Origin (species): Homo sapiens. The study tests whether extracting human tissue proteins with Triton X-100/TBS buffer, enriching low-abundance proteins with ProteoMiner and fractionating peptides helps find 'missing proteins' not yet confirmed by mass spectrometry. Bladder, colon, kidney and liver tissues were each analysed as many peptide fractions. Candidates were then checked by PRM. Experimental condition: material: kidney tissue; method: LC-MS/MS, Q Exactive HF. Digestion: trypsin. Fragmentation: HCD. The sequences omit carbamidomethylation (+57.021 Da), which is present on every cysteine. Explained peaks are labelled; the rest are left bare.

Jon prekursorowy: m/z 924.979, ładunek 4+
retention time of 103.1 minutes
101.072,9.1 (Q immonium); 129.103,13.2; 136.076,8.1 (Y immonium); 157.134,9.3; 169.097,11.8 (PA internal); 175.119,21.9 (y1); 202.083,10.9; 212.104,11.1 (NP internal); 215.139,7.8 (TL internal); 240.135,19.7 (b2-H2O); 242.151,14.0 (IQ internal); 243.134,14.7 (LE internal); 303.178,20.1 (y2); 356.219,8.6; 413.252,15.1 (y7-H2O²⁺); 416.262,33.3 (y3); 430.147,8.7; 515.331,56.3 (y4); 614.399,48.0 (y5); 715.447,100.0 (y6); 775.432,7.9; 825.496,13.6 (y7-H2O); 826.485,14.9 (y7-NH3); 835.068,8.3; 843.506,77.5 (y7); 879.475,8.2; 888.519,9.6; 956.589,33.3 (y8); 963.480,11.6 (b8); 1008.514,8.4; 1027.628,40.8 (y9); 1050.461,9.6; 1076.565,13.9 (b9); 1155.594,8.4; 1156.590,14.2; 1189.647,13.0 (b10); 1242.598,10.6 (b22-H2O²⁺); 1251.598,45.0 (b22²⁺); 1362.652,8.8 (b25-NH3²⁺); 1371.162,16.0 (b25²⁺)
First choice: EKYTLEQALLSASQEIEMHADNPAAIQTVVLQR - 90%
Mods: none; Monoisotopic mass: 3695.8829 Da; Intensity explained: 85%; Protein match: Pleckstrin homology domain-containing family A member 5 (PLEKHA5, Q9HAU0); Protein positions: 662-694; Neutral mass: 3695.887 Da; Residues whose order the peaks leave open: E1-A8, S11-N22, P23-A24